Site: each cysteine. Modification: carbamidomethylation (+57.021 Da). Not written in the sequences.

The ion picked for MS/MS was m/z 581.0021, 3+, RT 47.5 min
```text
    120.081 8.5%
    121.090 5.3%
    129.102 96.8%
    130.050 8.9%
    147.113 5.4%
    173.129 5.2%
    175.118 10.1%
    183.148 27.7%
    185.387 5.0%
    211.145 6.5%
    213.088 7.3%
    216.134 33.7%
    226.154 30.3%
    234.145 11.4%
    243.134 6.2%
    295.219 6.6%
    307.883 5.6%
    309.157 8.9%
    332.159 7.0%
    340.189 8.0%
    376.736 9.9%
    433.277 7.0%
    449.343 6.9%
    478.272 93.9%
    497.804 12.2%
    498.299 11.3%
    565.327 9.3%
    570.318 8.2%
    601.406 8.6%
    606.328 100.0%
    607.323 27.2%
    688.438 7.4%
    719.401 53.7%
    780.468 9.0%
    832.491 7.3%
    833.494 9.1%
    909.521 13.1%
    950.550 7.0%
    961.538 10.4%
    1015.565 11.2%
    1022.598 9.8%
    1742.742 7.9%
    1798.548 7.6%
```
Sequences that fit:
  (+42.01)-SSKPKPIEIIGAPFSK | 0.98
Modifications: acetylation on the N-terminus | Calculated monoisotopic mass: 1739.9822 Da | Error: +1.3 ppm | Matched intensity: 74% | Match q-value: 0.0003 | Protein: Arginase-1 (Arg1, P07824) | Protein positions: 2-17 | Organism: Rattus norvegicus | Neutral mass: 1739.984 Da
Peak labels: 606.33 -> y6, 129.10 -> y1-H2O, 478.27 -> y4, 719.40 -> y7, 216.13 -> y2-H2O, 226.15 -> internal KP, 183.15 -> internal PI-CO, 909.52 -> b8, 234.15 -> y2, 961.54 -> y9, 1022.60 -> b9, 780.47 -> b7, 130.05 -> b1, 120.08 -> imm. F, 570.32 -> b5, 340.19 -> internal PIE, 832.49 -> y8, 332.16 -> internal PFS, 211.15 -> internal PI, 243.13 -> internal IE, 147.11 -> y1

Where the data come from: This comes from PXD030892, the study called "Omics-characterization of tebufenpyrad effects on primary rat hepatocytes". Biological source: Rattus norvegicus. Sample details: treatment: vehicle (DMSO); dose: 0 µM (1% DMSO); time: 24 h. The proteins had been digested by trypsin. The instrument was Q Exactive.